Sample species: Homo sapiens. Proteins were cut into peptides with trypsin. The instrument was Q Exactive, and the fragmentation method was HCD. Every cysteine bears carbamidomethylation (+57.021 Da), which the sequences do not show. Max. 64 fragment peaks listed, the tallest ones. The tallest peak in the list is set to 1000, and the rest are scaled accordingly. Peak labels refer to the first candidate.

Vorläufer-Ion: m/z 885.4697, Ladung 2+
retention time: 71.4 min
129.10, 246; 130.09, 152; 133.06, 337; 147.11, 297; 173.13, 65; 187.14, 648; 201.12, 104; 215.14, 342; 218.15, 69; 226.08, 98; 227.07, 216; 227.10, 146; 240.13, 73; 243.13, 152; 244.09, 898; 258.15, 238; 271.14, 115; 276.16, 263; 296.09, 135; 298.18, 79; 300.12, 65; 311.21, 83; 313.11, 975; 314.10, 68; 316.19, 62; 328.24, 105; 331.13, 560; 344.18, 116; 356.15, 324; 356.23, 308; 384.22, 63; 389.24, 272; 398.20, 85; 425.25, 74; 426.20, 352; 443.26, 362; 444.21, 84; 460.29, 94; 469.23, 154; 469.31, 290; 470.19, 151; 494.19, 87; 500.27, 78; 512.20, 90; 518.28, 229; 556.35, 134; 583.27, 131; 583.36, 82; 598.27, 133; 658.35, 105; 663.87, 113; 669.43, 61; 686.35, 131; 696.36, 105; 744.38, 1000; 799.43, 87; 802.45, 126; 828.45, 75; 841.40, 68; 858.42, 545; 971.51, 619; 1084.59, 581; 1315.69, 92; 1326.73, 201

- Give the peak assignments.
  147.11 y1 +K
276.16 y2 +E
389.24 y3 +I
518.28 y4 +E
744.38 y6 +PE
858.42 y7 +N
971.51 y8 +L
1084.59 y9 +I
1326.73 y10 +K(+114.04)
663.87 y10(2+)
244.09 b2 +DQ
331.13 b3 +S
444.21 b4 +L
686.35 b5 +K(+114.04)
799.43 b6 +I
129.10 y1-H2O
130.09 y1-NH3
258.15 y2-H2O
500.27 y4-H2O
841.40 y7-NH3
226.08 b2-H2O
227.07 b2-NH3
313.11 b3-H2O
314.10 b3-NH3
426.20 b4-H2O
173.13 int. SL-CO
201.12 int. SL
215.14 int. EI-CO
227.10 int. PE
243.13 int. EI
328.24 int. LK(+114.04)-CO
356.15 int. PEE
356.23 int. LK(+114.04)
425.25 int. SLK(+114.04)-H2O
443.26 int. SLK(+114.04)
469.23 int. PEEI
469.31 int. LK(+114.04)I
470.19 int. NPEE
556.35 int. SLK(+114.04)I
583.36 int. K(+114.04)ILN
598.27 int. PEEIE

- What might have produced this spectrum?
  - DQSLK(+114.04)ILNPEEIEK	almost certain

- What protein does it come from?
  Proteasome subunit alpha type-7 (PSMA7, O14818), residues 214 to 227.